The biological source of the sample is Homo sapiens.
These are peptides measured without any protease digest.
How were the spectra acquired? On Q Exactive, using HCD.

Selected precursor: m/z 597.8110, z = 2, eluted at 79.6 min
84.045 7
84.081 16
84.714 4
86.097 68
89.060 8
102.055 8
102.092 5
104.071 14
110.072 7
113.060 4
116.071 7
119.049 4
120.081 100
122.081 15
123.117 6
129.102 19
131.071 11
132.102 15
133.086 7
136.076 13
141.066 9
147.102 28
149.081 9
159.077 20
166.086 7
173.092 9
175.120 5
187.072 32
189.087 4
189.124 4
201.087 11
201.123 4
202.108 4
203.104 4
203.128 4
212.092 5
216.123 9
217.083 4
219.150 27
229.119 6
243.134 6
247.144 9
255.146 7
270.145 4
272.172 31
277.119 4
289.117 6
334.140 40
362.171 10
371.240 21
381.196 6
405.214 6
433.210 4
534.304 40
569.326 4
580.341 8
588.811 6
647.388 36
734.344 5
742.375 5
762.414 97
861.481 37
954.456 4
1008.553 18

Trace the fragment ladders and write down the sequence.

The uncharged mass of the precursor at m/z 597.8110 (2+) is 1193.607 Da.

y ions: C-terminus first, starting mass water plus a proton (19.018):
y1 175.120: +156.102 = R
y2 272.172: +97.052 = P
y3 371.240: +99.068 = V
y4 534.304: +163.064 = Y
y5 647.388: +113.084 = L/I
y6 762.414: +115.026 = D
y7 861.481: +99.067 = V
y8 1008.553: +147.072 = F
How far from the last y ion to MH+? 186.06 = a gap that could be W, or A + D, or E + G

b ions in order from the N-terminus, measured from a proton (1.007):
b? 187.072: +186.065 = a gap that could be W, or A + D, or E + G
b? 334.140: +147.068 = F
b? 433.210: +99.070 = V

Partial sequence: [186.065]FVDLYVPR. Mass does not tell L from I, so L stands for either.

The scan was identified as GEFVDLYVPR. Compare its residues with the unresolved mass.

GE accounts for the 186.065 gap (calc. 186.064).
The peptide's calculated mass is 1193.608 Da.

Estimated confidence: high
Ion assignments:
mz,ion
84.045,E-18 immonium
86.097,L/I immonium
102.055,E immonium
120.081,F immonium
136.076,Y immonium
159.077,a(2)
175.120,y(1)
187.072,b(2)
201.123,int(DL-28)
219.150,int(FV-28)
229.119,int(DL)
247.144,int(FV)
255.146,y(2)-17
272.172,y(2)
277.119,int(EF)
334.140,b(3)
362.171,int(FVD)
371.240,y(3)
405.214,a(4)
433.210,b(4)
534.304,y(4)
588.811,precursor-18^2
647.388,y(5)
762.414,y(6)
861.481,y(7)
1008.553,y(8)